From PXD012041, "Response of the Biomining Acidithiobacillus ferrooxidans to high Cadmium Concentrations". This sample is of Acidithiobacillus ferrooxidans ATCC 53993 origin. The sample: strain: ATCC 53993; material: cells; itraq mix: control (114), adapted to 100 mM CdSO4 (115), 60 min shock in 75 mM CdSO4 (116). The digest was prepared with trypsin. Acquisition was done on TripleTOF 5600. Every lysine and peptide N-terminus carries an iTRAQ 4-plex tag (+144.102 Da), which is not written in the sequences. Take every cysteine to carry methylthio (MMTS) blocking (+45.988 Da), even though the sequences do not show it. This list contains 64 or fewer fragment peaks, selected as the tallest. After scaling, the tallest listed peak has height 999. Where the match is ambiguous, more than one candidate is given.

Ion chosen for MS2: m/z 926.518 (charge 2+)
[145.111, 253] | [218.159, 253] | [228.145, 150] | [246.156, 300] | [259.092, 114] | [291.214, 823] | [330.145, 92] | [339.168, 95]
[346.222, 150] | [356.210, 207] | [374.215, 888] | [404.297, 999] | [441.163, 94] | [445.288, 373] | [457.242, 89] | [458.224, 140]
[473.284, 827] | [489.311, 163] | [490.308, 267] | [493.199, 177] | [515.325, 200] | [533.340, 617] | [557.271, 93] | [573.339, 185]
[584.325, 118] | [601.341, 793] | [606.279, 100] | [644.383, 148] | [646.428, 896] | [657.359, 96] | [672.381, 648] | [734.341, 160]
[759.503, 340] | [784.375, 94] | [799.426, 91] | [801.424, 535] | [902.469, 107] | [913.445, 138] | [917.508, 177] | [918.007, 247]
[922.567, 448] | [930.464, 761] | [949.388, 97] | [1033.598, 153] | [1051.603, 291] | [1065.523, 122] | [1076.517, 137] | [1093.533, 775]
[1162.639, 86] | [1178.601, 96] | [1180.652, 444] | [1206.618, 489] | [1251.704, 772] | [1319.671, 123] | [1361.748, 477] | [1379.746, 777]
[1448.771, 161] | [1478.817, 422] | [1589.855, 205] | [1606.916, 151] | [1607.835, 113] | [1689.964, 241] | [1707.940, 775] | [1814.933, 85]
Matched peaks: 404.30 (y2+) | 646.43 (y4+) | 374.22 (b2+) | 473.28 (b3+) | 291.21 (y1+) | 601.34 (b4+) | 1379.75 (y10+) | 1093.53 (b8+) | 1251.70 (y9+) | 930.46 (b7+) | 672.38 (b5+) | 533.34 (y3+) | 801.42 (b6+) | 1206.62 (b9+) | 1361.75 (y10-H2O+) | 922.57 (y6+) | 1180.65 (y8+) | 1478.82 (y11+) | 445.29 (a3+) | 759.50 (y5+) | 246.16 (b1+) | 1051.60 (y7+) | 145.11 (whole tag) | 218.16 (a1+) | 918.01 (precursor-NH3++) | 356.21 (b2-H2O+) | 1589.86 (y12-NH3+) | 515.33 (y3-H2O+) | 917.51 (precursor-H2O++) | 1033.60 (y7-H2O+) | 346.22 (a2+) | 644.38 (a5+) | 913.45 (b7-NH3+) | 1076.52 (b8-NH3+) | 1319.67 (b10+) | 584.33 (b4-NH3+) | 259.09 (internal EE) | 902.47 (a7+) | 1162.64 (y8-H2O+)
Interpretation: TQVQAEEYILELK
Certainty: very strong
Modifications: only the fixed ones
Formula: C78[13C]6H138N18[15N]2O26
Monoisotopic mass: 1851.0233 Da
Explained intensity: 81%
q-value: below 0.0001
Residues whose order the peaks leave open: none